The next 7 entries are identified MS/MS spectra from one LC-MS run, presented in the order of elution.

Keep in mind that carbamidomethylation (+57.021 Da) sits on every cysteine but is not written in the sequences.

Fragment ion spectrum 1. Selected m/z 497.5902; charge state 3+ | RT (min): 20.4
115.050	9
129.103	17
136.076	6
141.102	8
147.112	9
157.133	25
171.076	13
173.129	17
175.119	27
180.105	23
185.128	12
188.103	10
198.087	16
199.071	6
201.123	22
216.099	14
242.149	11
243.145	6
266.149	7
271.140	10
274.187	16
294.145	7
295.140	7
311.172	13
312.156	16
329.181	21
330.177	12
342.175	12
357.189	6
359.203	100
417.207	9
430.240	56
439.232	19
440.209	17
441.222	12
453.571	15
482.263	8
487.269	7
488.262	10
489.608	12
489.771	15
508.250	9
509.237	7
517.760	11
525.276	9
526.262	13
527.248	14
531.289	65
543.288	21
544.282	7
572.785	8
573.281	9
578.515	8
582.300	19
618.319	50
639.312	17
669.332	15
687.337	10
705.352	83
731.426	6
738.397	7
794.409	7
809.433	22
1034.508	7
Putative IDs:
1) QSLQSK(+114.04)SSTAPSR, 99%
Chemical formula: C59H103N21O24; Calculated monoisotopic mass: 1489.7485 Da; From protein: Ubiquitin carboxyl-terminal hydrolase 4 (Usp4, P35123); Protein positions: 227-239; Species: Mus musculus; Neutral mass: 1489.749 Da
Peak labels:
* 173.129 = internal SL-CO
* 175.119 = y1
* 180.105 = y3 2+
* 188.103 = a2
* 198.087 = b2-H2O
* 199.071 = b2-NH3
* 201.123 = internal SL
* 216.099 = b2
* 242.149 = internal LQ
* 266.149 = y5 2+
* 311.172 = b3-H2O
* 312.156 = b3-NH3
* 329.181 = b3
* 330.177 = internal SK(+114.04)
* 342.175 = y3-NH3
* 359.203 = y3
* 417.207 = internal SK(+114.04)S
* 430.240 = y4
* 439.232 = b4-H2O
* 440.209 = b4-NH3
* 517.760 = y9 2+
* 526.262 = b5-H2O
* 527.248 = b5-NH3
* 531.289 = y5
* 572.785 = y10-H2O 2+
* 573.281 = y10-NH3 2+
* 618.319 = y6
* 687.337 = y7-H2O
* 705.352 = y7

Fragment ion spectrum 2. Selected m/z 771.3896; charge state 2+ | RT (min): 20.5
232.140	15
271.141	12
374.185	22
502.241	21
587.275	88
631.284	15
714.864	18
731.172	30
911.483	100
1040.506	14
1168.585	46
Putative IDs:
1) MK(+114.04)QEPVKPEEGR, 90%
Chemical formula: C64H108N20O22S; Calculated monoisotopic mass: 1540.7668 Da; From protein: Transforming protein RhoA (Rhoa, Q9QUI0); Protein positions: 134-145; Species: Mus musculus; Neutral mass: 1540.765 Da
Peak labels:
* 232.140 = y2
* 374.185 = b2
* 502.241 = b3
* 587.275 = y5
* 631.284 = b4
* 911.483 = y8
* 1168.585 = y10

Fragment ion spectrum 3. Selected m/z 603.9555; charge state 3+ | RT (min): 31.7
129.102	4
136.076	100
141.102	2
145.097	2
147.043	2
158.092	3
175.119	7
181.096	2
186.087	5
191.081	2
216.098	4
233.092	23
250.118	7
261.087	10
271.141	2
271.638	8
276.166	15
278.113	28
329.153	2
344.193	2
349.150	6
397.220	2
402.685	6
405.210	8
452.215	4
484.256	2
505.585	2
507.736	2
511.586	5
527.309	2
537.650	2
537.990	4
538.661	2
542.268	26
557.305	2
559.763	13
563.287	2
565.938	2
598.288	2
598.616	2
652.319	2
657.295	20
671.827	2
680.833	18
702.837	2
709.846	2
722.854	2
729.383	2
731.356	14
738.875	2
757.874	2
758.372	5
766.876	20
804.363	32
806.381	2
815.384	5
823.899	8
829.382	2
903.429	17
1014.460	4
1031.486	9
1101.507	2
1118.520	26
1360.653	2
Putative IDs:
1) YNATK(+114.04)SQVFDHETR, 99%
Chemical formula: C77H116N24O27; Calculated monoisotopic mass: 1808.8442 Da; From protein: Probable RNA-binding protein 19 (Rbm19, Q8R3C6); Protein positions: 529-542; Species: Mus musculus; Neutral mass: 1808.845 Da
Peak labels:
* 136.076 = imm. Y
* 158.092 = y1-NH3
* 175.119 = y1
* 186.087 = internal NA
* 216.098 = internal SQ
* 250.118 = a2
* 261.087 = b2-NH3
* 271.638 = y4 2+
* 276.166 = y2
* 278.113 = b2
* 329.153 = y5 2+
* 344.193 = internal TK(+114.04)
* 349.150 = b3
* 402.685 = y6 2+
* 405.210 = y3
* 452.215 = y7 2+
* 507.736 = y8-NH3 2+
* 511.586 = y12 3+
* 542.268 = y4
* 557.305 = internal K(+114.04)SQV
* 559.763 = y9 2+
* 657.295 = y5
* 671.827 = y10-H2O 2+
* 680.833 = y10 2+
* 731.356 = y11 2+
* 757.874 = y12-H2O 2+
* 766.876 = y12 2+
* 804.363 = y6
* 815.384 = y13-NH3 2+
* 823.899 = y13 2+
* 903.429 = y7
* 1014.460 = y8-NH3
* 1031.486 = y8
* 1118.520 = y9
* 1360.653 = y10

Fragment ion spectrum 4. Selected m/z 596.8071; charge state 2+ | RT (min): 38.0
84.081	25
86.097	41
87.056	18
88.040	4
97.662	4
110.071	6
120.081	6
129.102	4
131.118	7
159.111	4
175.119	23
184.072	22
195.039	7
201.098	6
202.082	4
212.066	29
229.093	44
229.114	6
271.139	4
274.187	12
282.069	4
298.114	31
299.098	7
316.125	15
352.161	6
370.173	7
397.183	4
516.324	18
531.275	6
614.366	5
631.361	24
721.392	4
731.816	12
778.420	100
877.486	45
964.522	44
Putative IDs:
1) NNSVFDK(+114.04)VR, 99%
Chemical formula: C50H81N17O17; Calculated monoisotopic mass: 1191.5996 Da; From protein: NEDD4-like E3 ubiquitin-protein ligase WWP1 (Wwp1, Q8BZZ3); Protein positions: 318-326; Species: Mus musculus; Neutral mass: 1191.600 Da
Peak labels:
* 87.056 = a1
* 88.040 = imm. D
* 120.081 = imm. F
* 175.119 = y1
* 184.072 = internal NS-H2O
* 201.098 = a2
* 202.082 = internal NS
* 212.066 = b2-NH3
* 229.093 = b2
* 274.187 = y2
* 298.114 = b3-H2O
* 299.098 = b3-NH3
* 316.125 = b3
* 397.183 = b4-H2O
* 516.324 = y3
* 531.275 = y8-NH3 2+
* 778.420 = y5
* 877.486 = y6
* 964.522 = y7

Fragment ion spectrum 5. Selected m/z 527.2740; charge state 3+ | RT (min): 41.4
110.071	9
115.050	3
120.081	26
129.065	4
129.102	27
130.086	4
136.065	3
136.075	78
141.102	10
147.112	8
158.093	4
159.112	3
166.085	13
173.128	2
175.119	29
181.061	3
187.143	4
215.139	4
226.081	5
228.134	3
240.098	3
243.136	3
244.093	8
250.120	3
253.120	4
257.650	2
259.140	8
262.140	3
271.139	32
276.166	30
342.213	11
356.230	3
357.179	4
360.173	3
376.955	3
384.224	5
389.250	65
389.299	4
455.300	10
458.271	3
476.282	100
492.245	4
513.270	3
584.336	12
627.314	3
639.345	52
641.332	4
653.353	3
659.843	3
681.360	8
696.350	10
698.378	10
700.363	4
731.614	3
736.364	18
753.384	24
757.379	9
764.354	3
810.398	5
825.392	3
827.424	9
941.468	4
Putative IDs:
1) VK(+114.04)IENENYSLTR, 99%
Chemical formula: C67H110N20O24; Calculated monoisotopic mass: 1578.8002 Da; From protein: Schlafen family member 2 (Slfn2, Q9Z0I6); Protein positions: 91-102; Species: Mus musculus; Neutral mass: 1578.800 Da
Peak labels:
* 136.075 = imm. Y
* 158.093 = y1-NH3
* 175.119 = y1
* 187.143 = internal LT-CO
* 215.139 = internal LT
* 226.081 = internal EN-H2O
* 243.136 = internal IE
* 244.093 = internal EN
* 259.140 = y2-NH3
* 276.166 = y2
* 342.213 = b2
* 356.230 = internal K(+114.04)I
* 357.179 = internal IEN
* 389.250 = y3
* 455.300 = b3
* 458.271 = y4-H2O
* 476.282 = y4
* 584.336 = b4
* 639.345 = y5
* 681.360 = b5-NH3
* 698.378 = b5
* 736.364 = y6-NH3
* 753.384 = y6
* 810.398 = b6-NH3
* 827.424 = b6
* 941.468 = b7

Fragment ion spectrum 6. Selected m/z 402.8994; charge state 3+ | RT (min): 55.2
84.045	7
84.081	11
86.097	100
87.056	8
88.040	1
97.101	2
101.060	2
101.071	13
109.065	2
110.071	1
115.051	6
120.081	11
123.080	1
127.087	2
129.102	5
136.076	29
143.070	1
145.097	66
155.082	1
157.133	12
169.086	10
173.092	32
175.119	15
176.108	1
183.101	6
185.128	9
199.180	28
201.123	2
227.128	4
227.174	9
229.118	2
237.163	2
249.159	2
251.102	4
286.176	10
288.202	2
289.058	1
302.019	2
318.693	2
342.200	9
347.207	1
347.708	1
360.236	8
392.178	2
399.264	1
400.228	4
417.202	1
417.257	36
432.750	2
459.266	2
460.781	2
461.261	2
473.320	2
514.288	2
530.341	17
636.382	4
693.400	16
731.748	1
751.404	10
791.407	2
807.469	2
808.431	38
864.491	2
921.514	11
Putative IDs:
1) TALLDYIK(+114.04)R, 99%
Chemical formula: C54H91N15O16; Calculated monoisotopic mass: 1205.6768 Da; From protein: Spatacsin (Spg11, Q3UHA3); Protein positions: 2188-2196; Species: Mus musculus; Neutral mass: 1205.676 Da
Peak labels:
* 86.097 = imm. L/I
* 88.040 = imm. D
* 136.076 = imm. Y
* 145.097 = a2
* 155.082 = b2-H2O
* 157.133 = internal AL-CO
* 173.092 = b2
* 175.119 = y1
* 185.128 = internal AL
* 199.180 = internal LL-CO
* 201.123 = internal LD-CO
* 227.174 = internal LL
* 229.118 = internal LD
* 286.176 = b3
* 342.200 = internal LLD
* 347.207 = y4 2+
* 392.178 = internal LDY
* 399.264 = b4
* 400.228 = y2-NH3
* 417.257 = y2
* 461.261 = y6 2+
* 514.288 = b5
* 530.341 = y3
* 693.400 = y4
* 791.407 = y5-NH3
* 808.431 = y5
* 921.514 = y6

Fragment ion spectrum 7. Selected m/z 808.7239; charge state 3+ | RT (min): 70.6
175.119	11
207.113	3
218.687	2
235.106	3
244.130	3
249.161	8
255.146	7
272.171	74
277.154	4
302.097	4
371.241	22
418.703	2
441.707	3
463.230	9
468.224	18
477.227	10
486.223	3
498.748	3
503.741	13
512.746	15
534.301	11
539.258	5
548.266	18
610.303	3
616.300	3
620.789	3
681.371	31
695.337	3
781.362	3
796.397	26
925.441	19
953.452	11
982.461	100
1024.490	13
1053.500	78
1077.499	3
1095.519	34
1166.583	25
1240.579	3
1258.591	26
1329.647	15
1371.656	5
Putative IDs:
1) K(+114.04)GYFGGGTAAAYLAGEDFYVPR, 99%
Chemical formula: C112H158N28O33; Calculated monoisotopic mass: 2423.1546 Da; From protein: Molybdenum cofactor sulfurase (Mocos, Q14CH1); Protein positions: 287-308; Species: Mus musculus; Neutral mass: 2423.150 Da
Peak labels:
* 175.119 = y1
* 207.113 = internal AY-CO
* 235.106 = internal AY
* 244.130 = internal TAA
* 249.161 = internal YL-CO
* 255.146 = y2-NH3
* 272.171 = y2
* 277.154 = internal YL
* 302.097 = internal GED
* 371.241 = y3
* 441.707 = b8 2+
* 463.230 = b3
* 468.224 = b9-H2O 2+
* 477.227 = b9 2+
* 503.741 = b10-H2O 2+
* 512.746 = b10 2+
* 534.301 = y4
* 539.258 = b11-H2O 2+
* 548.266 = b11 2+
* 610.303 = b4
* 620.789 = b12-H2O 2+
* 681.371 = y5
* 781.362 = b7
* 796.397 = y6
* 925.441 = y7
* 953.452 = b9
* 982.461 = y8
* 1024.490 = b10
* 1053.500 = y9
* 1077.499 = b11-H2O
* 1095.519 = b11
* 1166.583 = y10
* 1240.579 = b12-H2O
* 1258.591 = b12
* 1329.647 = y11
* 1371.656 = b13

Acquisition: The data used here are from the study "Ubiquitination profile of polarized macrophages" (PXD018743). Sample species: Mus musculus. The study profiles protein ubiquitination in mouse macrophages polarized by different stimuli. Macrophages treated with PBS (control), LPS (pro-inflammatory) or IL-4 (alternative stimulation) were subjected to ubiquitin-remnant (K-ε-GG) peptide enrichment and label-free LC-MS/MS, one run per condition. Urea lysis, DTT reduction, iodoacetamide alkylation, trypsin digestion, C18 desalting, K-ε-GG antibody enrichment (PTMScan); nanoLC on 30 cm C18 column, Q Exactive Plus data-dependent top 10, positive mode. Protein digestion was performed with trypsin. Tandem mass spectra were obtained by HCD.